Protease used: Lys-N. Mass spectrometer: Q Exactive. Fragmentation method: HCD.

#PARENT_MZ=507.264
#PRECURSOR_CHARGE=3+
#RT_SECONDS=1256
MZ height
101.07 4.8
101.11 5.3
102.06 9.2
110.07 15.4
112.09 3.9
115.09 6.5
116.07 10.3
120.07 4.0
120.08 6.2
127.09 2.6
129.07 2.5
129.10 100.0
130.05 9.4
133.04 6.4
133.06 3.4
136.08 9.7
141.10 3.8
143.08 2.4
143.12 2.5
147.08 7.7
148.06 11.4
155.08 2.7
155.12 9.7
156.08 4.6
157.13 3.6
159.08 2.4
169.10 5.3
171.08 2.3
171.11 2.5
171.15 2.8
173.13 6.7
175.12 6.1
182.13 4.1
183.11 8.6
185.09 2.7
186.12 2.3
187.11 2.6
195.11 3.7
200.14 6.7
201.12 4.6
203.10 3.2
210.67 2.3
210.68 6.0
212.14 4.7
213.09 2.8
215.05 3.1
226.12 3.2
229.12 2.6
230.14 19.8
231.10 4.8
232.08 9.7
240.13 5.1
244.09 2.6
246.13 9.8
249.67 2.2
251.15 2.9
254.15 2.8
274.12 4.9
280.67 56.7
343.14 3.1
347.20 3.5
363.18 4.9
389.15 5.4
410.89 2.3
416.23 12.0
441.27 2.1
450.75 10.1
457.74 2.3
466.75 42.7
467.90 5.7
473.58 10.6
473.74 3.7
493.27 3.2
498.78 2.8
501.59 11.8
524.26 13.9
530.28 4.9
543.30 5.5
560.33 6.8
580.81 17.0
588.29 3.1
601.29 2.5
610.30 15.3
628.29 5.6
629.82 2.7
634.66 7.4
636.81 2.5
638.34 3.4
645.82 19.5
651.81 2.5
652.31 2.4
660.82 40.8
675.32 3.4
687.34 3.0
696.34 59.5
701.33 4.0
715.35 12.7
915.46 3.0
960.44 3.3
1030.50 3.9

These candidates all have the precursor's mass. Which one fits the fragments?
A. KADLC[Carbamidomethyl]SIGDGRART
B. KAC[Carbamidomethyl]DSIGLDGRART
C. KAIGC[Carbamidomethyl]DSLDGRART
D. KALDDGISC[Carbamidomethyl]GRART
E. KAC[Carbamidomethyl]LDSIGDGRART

E.

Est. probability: 0.90
Annotation: y1 120.07, y3 347.20, y5 560.33, y5^2+ 280.67, y9^2+ 466.75, y10^2+ 524.26, y11^2+ 580.81, y12^2+ 660.82, y13^2+ 696.34, b2 200.14, b5 588.29, b6 675.32, b9 960.44, y1-H2O 102.06, y5-NH3 543.30, y7-NH3 715.35, y9-NH3 915.46, y9-H2O^2+ 457.74, y10-NH3 1030.50, y12-H2O^2+ 651.81, y12-NH3^2+ 652.31, y13-H2O^2+ 687.34, b2-H2O 182.13, b2-NH3 183.11, b3-NH3 343.14, a1 101.11, p-NH3^3+ 501.59, int IG-CO 143.12, int IG 171.11, int SI-CO 173.13, int SI 201.12, int LD 229.12, int AC[Carbamidomethyl] 232.08, int C[Carbamidomethyl]L-CO 246.13, int C[Carbamidomethyl]L 274.12, int C[Carbamidomethyl]LD 389.15, int GRAR 441.27, imm. R-NH3 112.09, imm. C(cam) 133.04